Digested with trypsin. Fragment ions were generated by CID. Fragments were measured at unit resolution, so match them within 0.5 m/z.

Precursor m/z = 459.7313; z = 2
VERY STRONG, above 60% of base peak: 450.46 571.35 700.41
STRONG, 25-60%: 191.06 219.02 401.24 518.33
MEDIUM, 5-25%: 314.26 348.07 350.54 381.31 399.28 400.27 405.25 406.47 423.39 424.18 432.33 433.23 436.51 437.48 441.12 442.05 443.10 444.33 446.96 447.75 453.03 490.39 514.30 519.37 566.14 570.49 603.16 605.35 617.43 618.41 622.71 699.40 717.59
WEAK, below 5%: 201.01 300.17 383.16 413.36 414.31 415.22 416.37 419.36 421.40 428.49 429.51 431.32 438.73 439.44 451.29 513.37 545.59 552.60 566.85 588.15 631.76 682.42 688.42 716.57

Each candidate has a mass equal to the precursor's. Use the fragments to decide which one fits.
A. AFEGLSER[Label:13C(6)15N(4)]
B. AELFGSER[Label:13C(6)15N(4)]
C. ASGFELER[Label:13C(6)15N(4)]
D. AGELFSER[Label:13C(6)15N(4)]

Option A.

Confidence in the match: secure
Identified fragments: a(2)+ 191.06; b(2)+ 219.02; y(2)+ 314.26; b(3)+ 348.07; y(3)+ 401.24; b(4)+ 405.25; y(7)++ 424.18; precursor-H2O++ 450.46; y(4)+ 514.30; b(5)+ 518.33; b(5)+ 13C 519.37; y(5)+ 571.35; b(6)+ 605.35; y(6)-H2O+ 682.42; y(6)+ 700.41